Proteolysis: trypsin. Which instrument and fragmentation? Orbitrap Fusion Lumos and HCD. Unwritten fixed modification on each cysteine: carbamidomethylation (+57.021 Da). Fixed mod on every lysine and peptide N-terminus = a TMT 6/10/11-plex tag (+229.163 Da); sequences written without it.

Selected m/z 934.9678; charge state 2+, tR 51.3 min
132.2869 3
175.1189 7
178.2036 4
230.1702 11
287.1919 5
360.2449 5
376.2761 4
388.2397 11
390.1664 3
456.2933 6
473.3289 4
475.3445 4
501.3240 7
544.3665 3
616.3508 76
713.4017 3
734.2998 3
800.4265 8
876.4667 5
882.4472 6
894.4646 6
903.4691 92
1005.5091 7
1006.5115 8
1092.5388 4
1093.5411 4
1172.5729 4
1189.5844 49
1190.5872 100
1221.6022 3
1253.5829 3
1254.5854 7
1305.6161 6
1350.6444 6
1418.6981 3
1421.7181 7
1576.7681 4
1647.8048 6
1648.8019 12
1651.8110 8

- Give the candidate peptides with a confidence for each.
  GTLDPYESQEVM[+15.9949]VR - 0.99

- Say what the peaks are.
  175.12: y1 | 230.17: cleaved tag | 287.19: b1 | 360.24: a2 | 388.24: b2 | 390.17: int PYE | 456.29: y4-CH4SO | 473.33: a3 | 501.32: b3 | 616.35: b4 | 713.40: b5 | 734.30: int PYESQE | 800.43: y7-CH4SO | 876.47: b6 | 1005.51: b7 | 1006.51: b7 iso1 | 1092.54: b8 | 1093.54: b8 iso1 | 1189.58: y10-CH4SO | 1253.58: y10